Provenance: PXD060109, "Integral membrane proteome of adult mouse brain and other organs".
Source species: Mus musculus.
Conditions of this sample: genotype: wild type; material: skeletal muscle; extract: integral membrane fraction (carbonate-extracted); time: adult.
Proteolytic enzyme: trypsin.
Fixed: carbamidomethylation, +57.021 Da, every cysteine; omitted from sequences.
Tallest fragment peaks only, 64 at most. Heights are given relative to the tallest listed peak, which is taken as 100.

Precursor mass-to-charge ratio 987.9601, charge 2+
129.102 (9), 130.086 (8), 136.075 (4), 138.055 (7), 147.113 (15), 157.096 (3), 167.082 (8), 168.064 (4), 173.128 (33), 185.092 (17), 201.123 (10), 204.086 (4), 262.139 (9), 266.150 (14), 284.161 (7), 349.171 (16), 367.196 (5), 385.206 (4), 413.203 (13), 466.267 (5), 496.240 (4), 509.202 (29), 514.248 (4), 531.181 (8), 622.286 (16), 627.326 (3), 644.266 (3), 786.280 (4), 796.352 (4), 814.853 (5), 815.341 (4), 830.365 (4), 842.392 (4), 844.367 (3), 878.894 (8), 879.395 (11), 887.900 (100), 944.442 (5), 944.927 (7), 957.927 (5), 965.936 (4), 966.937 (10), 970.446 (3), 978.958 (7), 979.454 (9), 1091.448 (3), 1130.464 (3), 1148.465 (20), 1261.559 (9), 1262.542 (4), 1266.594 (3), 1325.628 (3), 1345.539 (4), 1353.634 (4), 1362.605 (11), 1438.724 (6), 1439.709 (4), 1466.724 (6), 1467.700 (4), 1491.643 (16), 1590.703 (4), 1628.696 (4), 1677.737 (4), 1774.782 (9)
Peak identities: none
Ranking: not identified